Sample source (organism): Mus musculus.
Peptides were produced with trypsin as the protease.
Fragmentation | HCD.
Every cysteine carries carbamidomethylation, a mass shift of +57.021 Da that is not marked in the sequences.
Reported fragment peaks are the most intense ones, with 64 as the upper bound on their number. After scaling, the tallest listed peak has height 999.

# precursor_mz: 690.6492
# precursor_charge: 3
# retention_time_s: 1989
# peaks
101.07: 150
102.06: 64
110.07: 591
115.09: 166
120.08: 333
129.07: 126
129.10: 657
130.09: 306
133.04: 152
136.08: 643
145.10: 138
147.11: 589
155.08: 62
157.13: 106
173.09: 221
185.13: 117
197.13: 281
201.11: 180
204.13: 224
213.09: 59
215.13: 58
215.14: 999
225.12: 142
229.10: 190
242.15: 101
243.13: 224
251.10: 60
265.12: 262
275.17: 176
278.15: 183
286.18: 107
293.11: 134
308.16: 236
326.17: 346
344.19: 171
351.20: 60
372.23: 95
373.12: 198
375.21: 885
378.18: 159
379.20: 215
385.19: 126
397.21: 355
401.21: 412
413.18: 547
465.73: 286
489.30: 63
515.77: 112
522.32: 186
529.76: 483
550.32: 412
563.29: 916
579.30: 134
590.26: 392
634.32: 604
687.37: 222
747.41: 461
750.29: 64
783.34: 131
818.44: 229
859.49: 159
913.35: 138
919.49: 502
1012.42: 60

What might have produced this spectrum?
1. RFVFHNEQVYCPDCAK [secure, 99%]

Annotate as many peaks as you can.
147.11 is y1 +K; 378.18 is y3 +CA; 590.26 is y5 +PD; 750.29 is y6 +C; 913.35 is y7 +Y; 1012.42 is y8 +V; 550.32 is b4; 687.37 is b5 +H; 344.19 is b5^2; 401.21 is b6^2 +N; 465.73 is b7^2 +E; 529.76 is b8^2 +Q; 579.30 is b9^2 +V; 129.10 is y1-H2O; 130.09 is y1-NH3; 522.32 is a4; 373.12 is internal CPD; 101.07 is imm(Q); 102.06 is imm(E); 110.07 is imm(H); 120.08 is imm(F); 133.04 is imm(C(cam)); 136.08 is imm(Y)

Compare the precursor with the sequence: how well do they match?
The theoretical value, m/z 690.6489, yields a relative error of +0.5 ppm.

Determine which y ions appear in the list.
y1, y3, y5, y6, y7 and y8.

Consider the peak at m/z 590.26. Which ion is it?
m/z 590.26: y5, the last 5 residues (PDCAK), charge 1+.

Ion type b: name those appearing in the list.
b4, b5, b6, b7, b8 and b9.